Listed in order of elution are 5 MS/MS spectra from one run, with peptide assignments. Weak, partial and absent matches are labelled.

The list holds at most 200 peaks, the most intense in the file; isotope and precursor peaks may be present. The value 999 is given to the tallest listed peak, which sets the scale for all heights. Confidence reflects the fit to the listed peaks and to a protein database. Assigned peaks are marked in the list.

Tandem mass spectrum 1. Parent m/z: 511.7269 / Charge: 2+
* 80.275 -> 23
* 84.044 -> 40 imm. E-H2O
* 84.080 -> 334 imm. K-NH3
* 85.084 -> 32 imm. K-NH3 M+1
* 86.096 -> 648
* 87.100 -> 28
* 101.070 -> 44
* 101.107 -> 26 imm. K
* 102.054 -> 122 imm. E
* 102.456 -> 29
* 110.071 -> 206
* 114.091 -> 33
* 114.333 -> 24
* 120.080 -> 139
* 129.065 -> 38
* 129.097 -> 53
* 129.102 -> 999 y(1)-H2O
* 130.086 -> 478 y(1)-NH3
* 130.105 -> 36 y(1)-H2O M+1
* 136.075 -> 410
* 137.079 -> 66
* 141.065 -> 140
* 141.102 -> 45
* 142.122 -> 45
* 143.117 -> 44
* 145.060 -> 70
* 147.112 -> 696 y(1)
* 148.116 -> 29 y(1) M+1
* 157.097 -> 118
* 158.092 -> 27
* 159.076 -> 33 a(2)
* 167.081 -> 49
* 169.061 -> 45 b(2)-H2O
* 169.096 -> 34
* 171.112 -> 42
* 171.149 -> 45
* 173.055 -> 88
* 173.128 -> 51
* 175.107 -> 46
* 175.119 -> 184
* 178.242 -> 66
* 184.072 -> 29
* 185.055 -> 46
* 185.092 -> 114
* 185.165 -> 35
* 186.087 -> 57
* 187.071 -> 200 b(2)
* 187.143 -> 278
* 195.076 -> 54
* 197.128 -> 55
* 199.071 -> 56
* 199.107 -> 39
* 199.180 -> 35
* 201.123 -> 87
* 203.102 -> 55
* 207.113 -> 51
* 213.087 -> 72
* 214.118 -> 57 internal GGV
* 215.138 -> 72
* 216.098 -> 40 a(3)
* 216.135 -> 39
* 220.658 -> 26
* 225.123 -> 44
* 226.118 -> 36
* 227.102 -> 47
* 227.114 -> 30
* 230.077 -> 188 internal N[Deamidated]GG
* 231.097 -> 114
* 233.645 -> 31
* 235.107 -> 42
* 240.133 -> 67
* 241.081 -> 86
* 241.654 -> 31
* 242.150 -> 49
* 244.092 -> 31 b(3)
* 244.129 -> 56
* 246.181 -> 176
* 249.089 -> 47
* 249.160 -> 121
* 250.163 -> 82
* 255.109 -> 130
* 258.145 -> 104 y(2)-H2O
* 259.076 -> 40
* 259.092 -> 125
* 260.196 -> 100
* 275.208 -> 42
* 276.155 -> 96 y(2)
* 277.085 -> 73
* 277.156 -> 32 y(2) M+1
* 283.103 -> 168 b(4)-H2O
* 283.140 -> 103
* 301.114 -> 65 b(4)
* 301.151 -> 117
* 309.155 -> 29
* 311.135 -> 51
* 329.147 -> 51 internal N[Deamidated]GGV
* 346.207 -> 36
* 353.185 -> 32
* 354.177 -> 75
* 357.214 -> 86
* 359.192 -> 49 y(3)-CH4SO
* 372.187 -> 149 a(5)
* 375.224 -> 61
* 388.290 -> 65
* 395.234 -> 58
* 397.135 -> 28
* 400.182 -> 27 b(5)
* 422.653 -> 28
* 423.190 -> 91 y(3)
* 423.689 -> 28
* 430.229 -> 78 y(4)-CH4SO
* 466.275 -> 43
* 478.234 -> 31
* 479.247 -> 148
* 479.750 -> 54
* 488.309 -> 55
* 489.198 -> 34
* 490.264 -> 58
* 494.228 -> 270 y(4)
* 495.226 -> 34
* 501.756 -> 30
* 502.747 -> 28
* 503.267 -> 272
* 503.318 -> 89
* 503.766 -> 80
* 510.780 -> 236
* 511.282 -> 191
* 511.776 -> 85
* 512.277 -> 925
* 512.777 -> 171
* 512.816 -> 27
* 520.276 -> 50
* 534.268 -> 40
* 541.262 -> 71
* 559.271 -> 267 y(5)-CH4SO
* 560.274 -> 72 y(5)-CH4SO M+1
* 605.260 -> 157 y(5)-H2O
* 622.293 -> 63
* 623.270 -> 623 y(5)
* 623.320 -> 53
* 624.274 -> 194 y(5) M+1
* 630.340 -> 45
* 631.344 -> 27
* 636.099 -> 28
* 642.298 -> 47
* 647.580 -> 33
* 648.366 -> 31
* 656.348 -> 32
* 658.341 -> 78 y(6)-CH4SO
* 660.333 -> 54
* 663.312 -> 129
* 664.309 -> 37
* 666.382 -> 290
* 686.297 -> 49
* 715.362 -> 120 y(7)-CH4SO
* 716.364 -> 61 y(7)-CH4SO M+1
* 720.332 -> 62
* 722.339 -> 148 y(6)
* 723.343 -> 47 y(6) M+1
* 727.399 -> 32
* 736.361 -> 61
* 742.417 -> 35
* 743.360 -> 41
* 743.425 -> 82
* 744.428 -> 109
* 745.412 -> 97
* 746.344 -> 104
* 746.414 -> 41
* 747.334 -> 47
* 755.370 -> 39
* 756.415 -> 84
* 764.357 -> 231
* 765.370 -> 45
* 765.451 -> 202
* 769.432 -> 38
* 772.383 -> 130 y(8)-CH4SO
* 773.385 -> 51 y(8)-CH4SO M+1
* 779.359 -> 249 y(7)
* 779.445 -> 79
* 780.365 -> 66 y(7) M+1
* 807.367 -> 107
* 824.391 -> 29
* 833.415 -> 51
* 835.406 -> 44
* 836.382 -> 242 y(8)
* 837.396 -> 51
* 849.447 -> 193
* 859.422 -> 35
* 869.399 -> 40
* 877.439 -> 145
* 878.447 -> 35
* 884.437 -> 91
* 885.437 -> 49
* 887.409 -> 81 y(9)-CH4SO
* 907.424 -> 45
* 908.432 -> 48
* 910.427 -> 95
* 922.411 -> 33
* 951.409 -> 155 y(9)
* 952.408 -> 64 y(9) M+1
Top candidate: AN[Deamidated]GGVEAM[Oxidation]EK
Confidence: very high, 99%
Chemical formula: C40H67N11O18S | Intensity explained: 37% | Bonds covered: 9 of 9 | Protein: Phosphoserine aminotransferase (serC, A0A2D3L5L3)

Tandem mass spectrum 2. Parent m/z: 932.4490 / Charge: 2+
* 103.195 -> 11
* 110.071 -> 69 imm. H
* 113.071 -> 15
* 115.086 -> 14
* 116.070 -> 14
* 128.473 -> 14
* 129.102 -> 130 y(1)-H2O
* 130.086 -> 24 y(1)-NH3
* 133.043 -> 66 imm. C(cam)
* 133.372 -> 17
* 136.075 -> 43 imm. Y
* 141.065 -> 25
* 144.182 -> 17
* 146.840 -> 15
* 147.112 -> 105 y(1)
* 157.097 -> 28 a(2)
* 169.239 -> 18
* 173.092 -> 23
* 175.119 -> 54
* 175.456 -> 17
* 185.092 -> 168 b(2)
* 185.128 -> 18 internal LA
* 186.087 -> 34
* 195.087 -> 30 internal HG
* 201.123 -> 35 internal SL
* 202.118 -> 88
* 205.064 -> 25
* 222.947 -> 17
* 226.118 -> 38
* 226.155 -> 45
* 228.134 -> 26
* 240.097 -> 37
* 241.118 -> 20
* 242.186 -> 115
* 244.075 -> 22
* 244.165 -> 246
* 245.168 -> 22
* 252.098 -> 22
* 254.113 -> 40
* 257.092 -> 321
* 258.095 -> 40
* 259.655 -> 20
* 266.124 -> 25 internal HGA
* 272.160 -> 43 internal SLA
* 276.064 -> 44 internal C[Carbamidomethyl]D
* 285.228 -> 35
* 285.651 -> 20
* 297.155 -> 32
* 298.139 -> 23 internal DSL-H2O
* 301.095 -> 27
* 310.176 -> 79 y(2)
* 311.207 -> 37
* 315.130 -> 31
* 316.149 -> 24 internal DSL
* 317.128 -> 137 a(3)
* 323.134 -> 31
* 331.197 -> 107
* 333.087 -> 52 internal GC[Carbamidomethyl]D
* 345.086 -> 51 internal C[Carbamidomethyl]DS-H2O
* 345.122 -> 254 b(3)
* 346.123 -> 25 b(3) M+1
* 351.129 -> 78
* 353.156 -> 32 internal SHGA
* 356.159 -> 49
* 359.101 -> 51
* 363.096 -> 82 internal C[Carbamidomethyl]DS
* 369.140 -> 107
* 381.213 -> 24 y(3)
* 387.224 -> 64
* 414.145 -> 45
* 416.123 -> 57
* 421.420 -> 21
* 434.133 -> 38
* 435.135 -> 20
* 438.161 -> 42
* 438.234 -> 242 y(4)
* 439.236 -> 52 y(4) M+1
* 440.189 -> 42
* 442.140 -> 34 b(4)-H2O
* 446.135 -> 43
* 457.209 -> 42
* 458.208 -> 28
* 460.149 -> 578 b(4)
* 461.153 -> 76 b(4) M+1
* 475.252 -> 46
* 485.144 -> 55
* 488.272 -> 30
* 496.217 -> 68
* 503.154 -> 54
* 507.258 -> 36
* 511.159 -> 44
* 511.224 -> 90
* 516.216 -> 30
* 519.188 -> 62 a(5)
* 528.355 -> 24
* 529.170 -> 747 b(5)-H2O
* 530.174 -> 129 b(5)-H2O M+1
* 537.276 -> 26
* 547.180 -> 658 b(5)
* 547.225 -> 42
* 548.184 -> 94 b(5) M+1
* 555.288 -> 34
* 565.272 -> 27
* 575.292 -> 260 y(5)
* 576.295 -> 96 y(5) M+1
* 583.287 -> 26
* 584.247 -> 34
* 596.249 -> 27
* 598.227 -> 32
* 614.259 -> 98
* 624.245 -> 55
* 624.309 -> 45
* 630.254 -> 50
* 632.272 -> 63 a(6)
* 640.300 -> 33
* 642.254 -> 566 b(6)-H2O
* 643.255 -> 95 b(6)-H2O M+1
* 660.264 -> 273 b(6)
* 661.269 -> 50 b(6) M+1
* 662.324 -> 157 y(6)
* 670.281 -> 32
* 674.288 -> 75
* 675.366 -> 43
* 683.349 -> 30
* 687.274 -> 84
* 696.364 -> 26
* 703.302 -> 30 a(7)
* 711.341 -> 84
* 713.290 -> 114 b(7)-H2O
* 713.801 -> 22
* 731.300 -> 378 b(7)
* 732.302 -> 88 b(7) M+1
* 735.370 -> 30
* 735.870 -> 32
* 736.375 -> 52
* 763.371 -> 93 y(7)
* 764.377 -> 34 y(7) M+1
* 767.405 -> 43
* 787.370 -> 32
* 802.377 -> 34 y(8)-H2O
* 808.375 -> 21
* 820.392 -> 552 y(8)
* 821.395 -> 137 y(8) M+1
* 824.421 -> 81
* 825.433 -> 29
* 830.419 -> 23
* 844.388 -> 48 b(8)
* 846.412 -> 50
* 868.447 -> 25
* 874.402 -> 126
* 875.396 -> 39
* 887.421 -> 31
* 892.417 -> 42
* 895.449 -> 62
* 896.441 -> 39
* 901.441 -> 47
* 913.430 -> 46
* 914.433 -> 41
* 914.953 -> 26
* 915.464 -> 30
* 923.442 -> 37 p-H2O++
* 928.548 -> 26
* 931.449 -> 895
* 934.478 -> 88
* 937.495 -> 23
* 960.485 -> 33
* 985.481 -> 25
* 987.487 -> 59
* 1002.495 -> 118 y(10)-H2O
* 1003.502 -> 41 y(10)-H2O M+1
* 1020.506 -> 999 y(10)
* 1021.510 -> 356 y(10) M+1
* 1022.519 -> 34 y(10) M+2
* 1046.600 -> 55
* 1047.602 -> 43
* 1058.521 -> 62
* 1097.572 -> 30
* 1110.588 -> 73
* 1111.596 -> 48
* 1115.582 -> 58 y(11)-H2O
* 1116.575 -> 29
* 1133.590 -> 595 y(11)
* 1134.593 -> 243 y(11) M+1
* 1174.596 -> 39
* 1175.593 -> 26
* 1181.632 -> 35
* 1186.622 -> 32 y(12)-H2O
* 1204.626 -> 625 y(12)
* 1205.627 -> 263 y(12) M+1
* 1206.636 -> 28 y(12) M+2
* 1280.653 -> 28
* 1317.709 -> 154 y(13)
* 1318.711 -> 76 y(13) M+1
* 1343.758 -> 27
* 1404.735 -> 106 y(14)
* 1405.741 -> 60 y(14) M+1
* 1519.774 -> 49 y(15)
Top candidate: [Delta:H(2)C(2)]-TGC[Carbamidomethyl]DSLAISIGTSHGAYK
Confidence: high, 90%
Intensity explained: 63% | Bonds covered: 15 of 17 | Protein: Fructose-1,6-bisphosphate aldolase, class II (fba, A0A2A6ECV4)

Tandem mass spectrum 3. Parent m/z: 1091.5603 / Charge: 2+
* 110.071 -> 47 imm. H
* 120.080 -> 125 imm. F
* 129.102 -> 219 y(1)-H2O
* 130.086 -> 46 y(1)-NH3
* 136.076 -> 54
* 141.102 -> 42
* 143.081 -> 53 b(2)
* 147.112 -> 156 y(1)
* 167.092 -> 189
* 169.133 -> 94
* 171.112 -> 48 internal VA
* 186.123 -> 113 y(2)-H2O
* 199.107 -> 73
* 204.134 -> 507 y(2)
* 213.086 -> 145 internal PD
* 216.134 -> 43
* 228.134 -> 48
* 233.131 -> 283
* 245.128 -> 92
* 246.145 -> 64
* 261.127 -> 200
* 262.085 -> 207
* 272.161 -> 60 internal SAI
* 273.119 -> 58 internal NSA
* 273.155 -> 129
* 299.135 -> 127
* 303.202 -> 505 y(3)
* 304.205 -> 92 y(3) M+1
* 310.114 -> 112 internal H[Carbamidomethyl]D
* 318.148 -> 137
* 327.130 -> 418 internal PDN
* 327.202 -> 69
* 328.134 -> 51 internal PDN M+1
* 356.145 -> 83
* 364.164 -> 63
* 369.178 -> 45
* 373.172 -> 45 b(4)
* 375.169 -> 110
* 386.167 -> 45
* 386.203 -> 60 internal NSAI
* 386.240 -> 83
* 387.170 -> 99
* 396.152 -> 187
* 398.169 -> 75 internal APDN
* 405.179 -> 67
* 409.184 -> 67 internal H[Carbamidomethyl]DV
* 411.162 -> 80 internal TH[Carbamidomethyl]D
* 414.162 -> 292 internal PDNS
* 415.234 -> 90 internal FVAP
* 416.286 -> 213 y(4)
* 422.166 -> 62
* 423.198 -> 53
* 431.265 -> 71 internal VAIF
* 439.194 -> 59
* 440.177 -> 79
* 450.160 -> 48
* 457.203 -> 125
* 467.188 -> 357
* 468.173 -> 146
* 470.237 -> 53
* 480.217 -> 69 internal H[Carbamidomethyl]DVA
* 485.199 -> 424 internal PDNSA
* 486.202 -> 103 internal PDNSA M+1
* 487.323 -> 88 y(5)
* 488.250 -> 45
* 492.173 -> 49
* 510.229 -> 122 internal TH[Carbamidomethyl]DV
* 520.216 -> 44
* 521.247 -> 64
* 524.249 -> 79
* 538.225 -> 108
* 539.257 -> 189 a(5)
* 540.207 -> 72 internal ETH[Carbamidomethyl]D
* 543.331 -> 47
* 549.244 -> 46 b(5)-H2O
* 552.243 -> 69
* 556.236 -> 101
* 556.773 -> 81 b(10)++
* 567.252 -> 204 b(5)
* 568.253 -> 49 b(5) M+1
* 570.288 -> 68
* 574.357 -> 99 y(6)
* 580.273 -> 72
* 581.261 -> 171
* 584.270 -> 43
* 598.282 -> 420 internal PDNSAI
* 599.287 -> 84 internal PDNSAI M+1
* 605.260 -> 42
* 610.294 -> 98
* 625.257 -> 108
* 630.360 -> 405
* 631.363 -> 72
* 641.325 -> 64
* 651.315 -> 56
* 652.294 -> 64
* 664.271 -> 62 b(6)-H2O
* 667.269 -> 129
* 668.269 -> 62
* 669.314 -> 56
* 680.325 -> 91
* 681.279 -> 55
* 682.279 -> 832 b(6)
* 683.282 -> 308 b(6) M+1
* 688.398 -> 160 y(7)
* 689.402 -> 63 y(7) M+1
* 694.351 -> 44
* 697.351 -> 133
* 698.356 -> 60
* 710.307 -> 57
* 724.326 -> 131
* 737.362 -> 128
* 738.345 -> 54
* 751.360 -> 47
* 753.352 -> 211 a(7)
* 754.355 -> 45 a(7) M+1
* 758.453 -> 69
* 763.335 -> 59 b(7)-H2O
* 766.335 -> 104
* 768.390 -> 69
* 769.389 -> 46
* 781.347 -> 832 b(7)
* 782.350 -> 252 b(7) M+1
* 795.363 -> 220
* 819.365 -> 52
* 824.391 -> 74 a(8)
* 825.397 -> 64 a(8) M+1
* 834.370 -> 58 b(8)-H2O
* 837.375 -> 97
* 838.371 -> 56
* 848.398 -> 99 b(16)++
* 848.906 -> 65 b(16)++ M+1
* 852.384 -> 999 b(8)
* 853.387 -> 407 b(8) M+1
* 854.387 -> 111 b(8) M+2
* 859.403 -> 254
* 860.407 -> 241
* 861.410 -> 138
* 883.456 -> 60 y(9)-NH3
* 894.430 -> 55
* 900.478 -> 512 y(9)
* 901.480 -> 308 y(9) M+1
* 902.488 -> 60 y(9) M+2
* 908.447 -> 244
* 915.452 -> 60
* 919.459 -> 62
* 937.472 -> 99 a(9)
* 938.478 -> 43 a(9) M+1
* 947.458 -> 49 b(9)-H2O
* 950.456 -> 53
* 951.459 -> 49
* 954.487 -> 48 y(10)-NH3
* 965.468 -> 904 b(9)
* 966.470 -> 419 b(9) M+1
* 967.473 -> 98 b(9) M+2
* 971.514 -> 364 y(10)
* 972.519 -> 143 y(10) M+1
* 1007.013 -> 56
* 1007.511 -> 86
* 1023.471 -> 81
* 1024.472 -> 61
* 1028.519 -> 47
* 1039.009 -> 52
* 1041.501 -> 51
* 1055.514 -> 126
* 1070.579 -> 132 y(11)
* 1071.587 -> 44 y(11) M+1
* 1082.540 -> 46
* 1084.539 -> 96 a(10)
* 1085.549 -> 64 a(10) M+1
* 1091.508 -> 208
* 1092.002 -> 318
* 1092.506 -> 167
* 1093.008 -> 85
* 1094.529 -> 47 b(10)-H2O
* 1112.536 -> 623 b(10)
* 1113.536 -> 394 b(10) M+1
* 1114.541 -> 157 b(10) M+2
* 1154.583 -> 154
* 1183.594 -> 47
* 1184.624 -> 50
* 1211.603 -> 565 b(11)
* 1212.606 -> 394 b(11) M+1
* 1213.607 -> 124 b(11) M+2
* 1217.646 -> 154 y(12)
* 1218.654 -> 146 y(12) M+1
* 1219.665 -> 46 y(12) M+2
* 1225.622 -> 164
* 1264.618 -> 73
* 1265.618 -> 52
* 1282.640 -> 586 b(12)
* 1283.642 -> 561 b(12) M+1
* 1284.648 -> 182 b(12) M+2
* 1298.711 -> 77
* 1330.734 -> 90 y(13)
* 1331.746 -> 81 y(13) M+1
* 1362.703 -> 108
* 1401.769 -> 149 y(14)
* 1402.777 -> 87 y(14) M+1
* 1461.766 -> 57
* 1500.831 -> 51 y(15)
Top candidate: AAETH[Carbamidomethyl]DVAIFVAPDNSAIVGK
Confidence: moderate, 65%
Next best: AAETHD[Carbamidomethyl]VAIFVAPDNSAIVGK (very low, 5%)

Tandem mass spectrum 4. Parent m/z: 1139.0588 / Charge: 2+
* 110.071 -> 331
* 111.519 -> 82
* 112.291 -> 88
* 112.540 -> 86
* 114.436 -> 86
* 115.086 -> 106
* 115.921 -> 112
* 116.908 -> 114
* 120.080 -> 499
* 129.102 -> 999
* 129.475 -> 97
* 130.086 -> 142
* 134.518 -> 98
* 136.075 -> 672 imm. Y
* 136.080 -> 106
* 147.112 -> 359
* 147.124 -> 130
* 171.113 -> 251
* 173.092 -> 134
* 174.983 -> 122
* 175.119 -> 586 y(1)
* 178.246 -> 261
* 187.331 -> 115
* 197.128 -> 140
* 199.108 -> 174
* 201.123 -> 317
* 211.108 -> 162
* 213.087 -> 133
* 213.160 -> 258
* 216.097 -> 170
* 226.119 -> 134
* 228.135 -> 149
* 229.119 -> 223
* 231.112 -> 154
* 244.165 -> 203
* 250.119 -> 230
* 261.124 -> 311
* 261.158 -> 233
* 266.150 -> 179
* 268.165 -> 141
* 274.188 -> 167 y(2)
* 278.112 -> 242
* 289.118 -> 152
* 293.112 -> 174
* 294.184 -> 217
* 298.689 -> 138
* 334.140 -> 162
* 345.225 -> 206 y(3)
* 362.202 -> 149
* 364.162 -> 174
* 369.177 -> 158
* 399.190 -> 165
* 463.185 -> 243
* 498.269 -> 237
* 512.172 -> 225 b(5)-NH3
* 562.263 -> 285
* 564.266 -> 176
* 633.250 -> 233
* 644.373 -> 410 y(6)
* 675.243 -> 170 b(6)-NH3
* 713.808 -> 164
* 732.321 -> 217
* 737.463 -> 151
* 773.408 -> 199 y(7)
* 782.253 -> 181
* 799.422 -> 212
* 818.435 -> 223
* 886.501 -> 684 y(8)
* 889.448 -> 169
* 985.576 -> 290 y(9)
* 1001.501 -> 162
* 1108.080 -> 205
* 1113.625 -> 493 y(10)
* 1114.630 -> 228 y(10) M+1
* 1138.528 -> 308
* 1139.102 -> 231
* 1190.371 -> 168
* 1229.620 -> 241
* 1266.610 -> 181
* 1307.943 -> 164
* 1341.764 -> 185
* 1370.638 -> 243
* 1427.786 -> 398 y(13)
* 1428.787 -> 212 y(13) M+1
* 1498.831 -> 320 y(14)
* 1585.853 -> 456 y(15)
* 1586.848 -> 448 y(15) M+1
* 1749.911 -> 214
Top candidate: GNENNYSASNIQVLEGLEAVR
Confidence: very high, 99%
Chemical formula: C95H153N29O36 | Intensity explained: 30% | Bonds covered: 11 of 20 | Protein: DNA gyrase subunit B (gyrB, A0A1P8JI35) | Peptide ends: one end was not made by the enzyme

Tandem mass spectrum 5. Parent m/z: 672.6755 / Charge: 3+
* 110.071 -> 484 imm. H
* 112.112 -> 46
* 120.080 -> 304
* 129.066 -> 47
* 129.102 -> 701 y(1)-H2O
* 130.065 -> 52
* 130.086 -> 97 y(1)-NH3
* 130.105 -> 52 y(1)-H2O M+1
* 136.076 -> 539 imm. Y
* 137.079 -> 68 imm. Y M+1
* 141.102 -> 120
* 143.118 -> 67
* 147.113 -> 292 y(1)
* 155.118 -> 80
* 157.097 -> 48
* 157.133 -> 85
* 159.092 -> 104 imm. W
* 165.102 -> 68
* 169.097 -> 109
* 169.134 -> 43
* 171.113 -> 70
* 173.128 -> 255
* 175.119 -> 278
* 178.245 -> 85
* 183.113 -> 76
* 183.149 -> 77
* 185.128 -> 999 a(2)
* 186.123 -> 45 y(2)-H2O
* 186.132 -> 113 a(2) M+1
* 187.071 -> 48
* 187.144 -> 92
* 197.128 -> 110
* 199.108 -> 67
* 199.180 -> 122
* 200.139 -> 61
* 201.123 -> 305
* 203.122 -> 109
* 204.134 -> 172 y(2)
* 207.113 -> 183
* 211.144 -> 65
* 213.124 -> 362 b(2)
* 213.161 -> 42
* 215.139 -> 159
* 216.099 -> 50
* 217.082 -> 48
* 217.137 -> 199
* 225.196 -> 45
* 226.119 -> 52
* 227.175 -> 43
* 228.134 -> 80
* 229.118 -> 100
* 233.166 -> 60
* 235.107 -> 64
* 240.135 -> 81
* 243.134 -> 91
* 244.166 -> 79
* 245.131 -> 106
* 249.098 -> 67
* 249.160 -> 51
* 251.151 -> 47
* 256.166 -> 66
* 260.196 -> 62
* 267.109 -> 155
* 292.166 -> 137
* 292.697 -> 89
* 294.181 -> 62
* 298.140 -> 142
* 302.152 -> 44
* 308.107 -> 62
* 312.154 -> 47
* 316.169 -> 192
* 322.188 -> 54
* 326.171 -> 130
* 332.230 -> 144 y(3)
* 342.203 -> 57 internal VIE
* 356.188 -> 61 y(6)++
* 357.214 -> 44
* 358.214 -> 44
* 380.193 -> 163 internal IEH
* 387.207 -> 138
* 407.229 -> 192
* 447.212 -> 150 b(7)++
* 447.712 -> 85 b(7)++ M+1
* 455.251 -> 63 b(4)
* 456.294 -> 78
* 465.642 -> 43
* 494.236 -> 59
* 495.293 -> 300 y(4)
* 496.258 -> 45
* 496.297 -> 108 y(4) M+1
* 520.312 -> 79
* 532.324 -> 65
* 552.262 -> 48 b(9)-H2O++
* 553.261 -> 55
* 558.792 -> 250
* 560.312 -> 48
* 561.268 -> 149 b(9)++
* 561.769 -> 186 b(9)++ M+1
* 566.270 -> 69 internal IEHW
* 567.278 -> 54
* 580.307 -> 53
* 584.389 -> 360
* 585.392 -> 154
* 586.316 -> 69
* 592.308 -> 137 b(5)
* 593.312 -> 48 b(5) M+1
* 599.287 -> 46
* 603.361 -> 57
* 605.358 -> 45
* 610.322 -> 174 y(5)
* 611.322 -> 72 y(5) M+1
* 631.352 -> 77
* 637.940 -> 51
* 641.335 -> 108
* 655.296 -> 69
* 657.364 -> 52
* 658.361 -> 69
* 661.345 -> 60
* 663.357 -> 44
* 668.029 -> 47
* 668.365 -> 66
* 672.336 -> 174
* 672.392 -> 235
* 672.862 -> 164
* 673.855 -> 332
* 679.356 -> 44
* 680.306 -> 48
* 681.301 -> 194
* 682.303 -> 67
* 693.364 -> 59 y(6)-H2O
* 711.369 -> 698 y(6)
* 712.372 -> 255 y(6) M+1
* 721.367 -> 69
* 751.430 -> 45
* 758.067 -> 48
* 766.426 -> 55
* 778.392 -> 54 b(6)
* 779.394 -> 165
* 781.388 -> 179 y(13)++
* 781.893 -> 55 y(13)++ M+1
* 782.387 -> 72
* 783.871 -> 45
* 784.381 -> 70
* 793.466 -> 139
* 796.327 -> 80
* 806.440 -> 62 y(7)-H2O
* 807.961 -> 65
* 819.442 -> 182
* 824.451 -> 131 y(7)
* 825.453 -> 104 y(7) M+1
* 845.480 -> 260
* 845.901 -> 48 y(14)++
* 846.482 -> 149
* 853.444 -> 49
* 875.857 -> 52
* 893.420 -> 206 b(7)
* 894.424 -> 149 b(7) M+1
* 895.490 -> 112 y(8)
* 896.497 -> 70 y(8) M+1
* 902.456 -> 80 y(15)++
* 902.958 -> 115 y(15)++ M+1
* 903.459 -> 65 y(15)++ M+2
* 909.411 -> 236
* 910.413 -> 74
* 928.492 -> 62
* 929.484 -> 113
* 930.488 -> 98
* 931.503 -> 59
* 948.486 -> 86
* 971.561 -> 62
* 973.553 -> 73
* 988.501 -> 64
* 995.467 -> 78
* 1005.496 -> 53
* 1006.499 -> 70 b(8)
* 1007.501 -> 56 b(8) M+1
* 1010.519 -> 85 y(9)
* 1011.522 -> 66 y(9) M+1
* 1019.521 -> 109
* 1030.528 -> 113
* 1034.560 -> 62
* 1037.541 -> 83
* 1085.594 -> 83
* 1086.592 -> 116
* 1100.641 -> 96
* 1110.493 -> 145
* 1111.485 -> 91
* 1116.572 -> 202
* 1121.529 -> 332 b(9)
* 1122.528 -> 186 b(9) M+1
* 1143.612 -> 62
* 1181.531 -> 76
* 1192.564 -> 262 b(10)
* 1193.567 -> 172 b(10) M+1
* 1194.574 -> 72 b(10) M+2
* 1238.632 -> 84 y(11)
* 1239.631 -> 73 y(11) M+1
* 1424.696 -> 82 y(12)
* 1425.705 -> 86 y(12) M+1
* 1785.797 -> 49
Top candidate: [Delta:H(2)C(2)]-SVIEHWDLDALTDYKGK
Confidence: moderate, 70%

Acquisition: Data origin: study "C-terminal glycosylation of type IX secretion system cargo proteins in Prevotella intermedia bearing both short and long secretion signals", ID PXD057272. Source species: Prevotella intermedia ATCC 25611 = DSM 20706. Sample details: strain: ATCC 25611; medium: brain-heart infusion and tryptic soy broth with hemin, vitamin K and cysteine; time: 24 h growth. Protease: trypsin. Tandem mass spectra were obtained on Orbitrap Fusion Lumos.